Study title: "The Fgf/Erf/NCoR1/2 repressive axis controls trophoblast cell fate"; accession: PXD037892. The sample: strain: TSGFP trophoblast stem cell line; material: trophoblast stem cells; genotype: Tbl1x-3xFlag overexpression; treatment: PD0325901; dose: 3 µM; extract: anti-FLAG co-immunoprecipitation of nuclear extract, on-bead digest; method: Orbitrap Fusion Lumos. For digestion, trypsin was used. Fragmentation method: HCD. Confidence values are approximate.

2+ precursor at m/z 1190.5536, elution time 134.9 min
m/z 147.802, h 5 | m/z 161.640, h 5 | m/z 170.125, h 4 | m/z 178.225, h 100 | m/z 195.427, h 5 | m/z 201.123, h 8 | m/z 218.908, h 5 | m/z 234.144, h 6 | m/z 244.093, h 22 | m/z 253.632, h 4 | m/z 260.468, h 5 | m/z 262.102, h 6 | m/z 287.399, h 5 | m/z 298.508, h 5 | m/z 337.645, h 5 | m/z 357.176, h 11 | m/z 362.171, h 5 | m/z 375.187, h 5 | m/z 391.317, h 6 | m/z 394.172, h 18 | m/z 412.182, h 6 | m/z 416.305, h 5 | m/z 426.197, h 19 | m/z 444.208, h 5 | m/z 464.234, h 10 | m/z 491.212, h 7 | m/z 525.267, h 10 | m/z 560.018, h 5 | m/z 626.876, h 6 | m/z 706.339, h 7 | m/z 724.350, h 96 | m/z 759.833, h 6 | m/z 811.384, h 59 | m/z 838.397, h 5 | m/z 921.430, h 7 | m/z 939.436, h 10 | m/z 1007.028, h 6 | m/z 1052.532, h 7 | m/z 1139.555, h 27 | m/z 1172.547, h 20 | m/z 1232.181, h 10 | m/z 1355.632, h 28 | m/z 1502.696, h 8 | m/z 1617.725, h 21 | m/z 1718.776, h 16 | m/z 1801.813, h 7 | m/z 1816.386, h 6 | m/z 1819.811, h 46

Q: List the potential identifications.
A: SSSLSVTTDFSESLQSPYTESK
Confidence in the match: 0.99
Runners-up: none close

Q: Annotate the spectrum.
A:
234.144,y2
464.234,y4
724.350,y6
811.384,y7
939.436,y8
1052.532,y9
1139.555,y10
1355.632,y12
1502.696,y13
1617.725,y14
1718.776,y15
1819.811,y16
262.102,b3
375.187,b4
706.339,y6-H2O
921.430,y8-H2O
1801.813,y16-H2O
244.093,b3-H2O
357.176,b4-H2O
444.208,b5-H2O
201.123,internal-SL
362.171,internal-PYT
491.212,internal-PYTE

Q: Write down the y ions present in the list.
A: y2, y4, y6, y7, y8, y9, y10, y12, y13, y14, y15 and y16.

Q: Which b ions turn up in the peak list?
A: b3 and b4.

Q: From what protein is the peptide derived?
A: LIM domain only 7 (Lmo7, A0AAQ4VMW3), residues 1141 to 1162.

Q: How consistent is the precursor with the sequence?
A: The error is -1.6 ppm, given a calculated m/z of 1190.5555.